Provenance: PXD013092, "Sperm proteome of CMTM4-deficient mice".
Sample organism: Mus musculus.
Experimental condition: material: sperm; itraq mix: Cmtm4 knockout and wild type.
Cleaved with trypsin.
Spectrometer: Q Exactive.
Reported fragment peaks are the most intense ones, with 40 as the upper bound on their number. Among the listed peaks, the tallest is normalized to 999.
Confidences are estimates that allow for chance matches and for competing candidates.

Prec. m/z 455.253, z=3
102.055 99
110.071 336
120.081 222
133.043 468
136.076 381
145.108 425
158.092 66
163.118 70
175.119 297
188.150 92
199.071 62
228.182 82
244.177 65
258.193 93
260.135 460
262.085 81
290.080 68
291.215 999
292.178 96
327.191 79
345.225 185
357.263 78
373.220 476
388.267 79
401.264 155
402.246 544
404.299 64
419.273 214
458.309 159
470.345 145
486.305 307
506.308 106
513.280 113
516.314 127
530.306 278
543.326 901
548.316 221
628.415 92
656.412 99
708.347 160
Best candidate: (itraq4)-DLLGLC(cam)EQK(itraq4)
ID confidence: 99%
PTMs: an iTRAQ 4-plex tag on the N-terminus, carbamidomethylation on C6 and an iTRAQ 4-plex tag on K9; Molecular formula: C53[13C]6H102N14[15N]2O18S; Calculated monoisotopic mass: 1362.7421 Da; Matched intensity: 71%; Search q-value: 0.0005; Protein's organism: Mus musculus; Order not shown by the fragments: none
Ion assignments:
  102.055 Imm-E
  133.043 Imm-C(cam)
  145.108 whole tag
  260.135 b1
  262.085 internal-C(cam)E-CO
  290.080 internal-C(cam)E
  291.215 y1
  345.225 a2
  373.220 b2
  401.264 y2-H2O
  402.246 y2-NH3
  419.273 y2
  458.309 a3
  486.305 b3
  530.306 y3-H2O
  543.326 b4
  548.316 y3
  628.415 a5
  656.412 b5
  708.347 y4